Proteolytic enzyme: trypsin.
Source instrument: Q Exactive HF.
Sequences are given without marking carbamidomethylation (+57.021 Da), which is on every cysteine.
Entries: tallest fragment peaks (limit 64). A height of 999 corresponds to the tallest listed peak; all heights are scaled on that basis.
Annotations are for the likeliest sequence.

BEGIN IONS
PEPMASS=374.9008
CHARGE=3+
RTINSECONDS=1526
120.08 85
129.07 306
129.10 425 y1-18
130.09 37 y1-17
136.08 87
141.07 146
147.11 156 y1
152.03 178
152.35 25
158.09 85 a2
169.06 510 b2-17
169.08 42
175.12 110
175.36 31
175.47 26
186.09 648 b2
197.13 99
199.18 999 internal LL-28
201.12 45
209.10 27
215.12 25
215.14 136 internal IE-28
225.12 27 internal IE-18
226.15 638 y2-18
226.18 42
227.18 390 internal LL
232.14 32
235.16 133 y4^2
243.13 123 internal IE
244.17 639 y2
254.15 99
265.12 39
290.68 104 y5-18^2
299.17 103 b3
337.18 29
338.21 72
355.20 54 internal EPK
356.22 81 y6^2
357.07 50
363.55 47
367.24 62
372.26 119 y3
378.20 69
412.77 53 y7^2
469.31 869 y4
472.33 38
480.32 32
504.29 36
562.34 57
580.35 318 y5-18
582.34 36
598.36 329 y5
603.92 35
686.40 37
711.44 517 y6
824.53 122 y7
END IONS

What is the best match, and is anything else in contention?
GQLLIEPKPK [very high]

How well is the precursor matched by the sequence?
The error is -0.2 ppm, given a calculated m/z of 374.9009.

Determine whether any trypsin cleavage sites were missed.
None.

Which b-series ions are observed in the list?
b2 and b3.

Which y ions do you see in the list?
y1, y2, y3, y4, y5, y6 and y7.